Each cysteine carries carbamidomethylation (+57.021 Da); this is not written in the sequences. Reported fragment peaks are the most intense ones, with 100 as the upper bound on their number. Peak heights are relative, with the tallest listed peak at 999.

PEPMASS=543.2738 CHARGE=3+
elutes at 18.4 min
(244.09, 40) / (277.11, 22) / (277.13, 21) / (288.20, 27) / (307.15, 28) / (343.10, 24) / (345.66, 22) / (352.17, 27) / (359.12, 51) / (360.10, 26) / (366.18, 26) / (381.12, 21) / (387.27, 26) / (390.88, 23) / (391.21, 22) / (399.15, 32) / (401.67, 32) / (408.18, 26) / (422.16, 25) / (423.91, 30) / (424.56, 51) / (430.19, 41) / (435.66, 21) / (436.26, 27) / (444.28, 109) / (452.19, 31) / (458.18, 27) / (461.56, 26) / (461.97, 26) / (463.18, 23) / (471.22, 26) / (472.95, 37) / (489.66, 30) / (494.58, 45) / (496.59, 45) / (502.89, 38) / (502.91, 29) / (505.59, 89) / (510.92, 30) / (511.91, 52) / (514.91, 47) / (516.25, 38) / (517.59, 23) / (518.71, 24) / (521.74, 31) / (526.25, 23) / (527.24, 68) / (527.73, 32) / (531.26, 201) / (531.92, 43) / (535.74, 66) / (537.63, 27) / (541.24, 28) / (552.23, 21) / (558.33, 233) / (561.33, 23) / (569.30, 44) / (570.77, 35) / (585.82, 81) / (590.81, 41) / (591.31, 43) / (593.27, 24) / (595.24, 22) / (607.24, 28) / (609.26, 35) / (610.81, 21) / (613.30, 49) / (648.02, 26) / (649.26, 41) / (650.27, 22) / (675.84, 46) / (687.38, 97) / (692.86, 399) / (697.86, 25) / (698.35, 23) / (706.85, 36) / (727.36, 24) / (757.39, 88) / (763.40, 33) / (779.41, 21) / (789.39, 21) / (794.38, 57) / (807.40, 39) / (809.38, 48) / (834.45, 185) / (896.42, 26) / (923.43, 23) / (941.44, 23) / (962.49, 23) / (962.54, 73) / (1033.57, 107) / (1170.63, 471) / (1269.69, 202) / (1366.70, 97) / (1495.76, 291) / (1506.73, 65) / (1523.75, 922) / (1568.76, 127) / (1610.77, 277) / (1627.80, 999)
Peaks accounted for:
- 288.20: y2 +LR
- 387.27: y3 +V
- 444.28: y4 +G
- 558.33: y5 +N
- 687.38: y6 +E
- 834.45: y7 +F
- 962.54: y8 +K
- 1033.57: y9 +A
- 1170.63: y10 +H
- 585.82: y10(2+)
- 1269.69: y11 +V
- 423.91: y11(3+)
- 692.86: y12(2+) +D
- 757.39: y13(2+) +E
- 359.12: b3 +NED
- 458.18: b4 +V
- 595.24: b5 +H
- 794.38: b7 +AK
- 941.44: b8 +F
- 471.22: b8(2+)
- 535.74: b9(2+) +E
- 727.36: b13(2+)
- 1366.70: y12-H2O
- 1495.76: y13-H2O
- 649.26: b6-NH3
- 923.43: b8-H2O
- 527.24: b9-NH3(2+)
- 430.19: a4
- 1627.80: precursor
Best candidate: NEDVHAKFENGVLR
Est. probability: 99%
PTMs: none | Mass error: -7.3 ppm | Matched intensity: 52% | Cleavages seen: 13 of 13

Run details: Protease for the digest: trypsin.